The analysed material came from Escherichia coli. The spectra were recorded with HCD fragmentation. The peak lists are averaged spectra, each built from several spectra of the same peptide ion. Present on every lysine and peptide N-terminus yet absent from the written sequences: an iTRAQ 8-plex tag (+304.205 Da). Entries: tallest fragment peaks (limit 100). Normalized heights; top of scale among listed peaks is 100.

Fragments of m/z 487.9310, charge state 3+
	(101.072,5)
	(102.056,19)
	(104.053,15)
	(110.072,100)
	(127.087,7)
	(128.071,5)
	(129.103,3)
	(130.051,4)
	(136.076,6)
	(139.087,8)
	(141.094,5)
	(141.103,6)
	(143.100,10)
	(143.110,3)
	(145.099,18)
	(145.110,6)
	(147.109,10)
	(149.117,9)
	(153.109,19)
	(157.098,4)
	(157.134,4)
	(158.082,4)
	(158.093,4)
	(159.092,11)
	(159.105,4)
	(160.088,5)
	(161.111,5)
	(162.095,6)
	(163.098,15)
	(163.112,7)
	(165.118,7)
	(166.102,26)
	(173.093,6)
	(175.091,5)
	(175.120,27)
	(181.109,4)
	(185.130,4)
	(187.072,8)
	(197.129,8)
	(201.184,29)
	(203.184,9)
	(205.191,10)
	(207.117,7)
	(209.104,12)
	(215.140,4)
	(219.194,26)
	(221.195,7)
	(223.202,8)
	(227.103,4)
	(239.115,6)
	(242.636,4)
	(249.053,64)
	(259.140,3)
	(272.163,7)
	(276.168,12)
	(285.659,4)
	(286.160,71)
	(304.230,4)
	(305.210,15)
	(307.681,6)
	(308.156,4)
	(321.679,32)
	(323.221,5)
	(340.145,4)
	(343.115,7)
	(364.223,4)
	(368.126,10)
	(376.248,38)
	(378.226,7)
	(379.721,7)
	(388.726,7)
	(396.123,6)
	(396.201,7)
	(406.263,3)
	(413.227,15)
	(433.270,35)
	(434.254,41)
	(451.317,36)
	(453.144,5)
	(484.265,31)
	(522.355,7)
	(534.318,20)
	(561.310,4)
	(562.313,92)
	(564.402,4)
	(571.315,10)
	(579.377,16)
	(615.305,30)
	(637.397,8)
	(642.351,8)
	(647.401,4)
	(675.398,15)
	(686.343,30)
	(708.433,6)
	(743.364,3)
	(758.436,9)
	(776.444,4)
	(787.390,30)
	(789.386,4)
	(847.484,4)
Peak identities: y1 +R (175.12), y2 +T (276.17), y3 +H (413.23), y3++ (207.12), y4 +A (484.27), y4++ (242.64), y5 +M (615.31), y5++ (308.16), y6 +A (686.34), y7 +T (787.39), b1 +A (376.25), b2 +G (433.27), b3 +E (562.31), b4 +I (675.40), b5 +T (776.44), b6 +A (847.48), y1-NH3 (158.09), y2-NH3 (259.14), y3-NH3 (396.20), b5-H2O (758.44), a3 (534.32), a4 (647.40), internal MAH (340.15), imm E (102.06), imm M (104.05), imm H (110.07), intact tag (305.21)
Match: AGEITAMAHTR, probability 99%
Modified residues: only the fixed ones
Monoisotopic mass: 1460.7713 Da
Matched intensity: 43%
Backbone bonds with an ion: 10 of 10
Protein's organism: Escherichia coli
Stretches of unproven order: none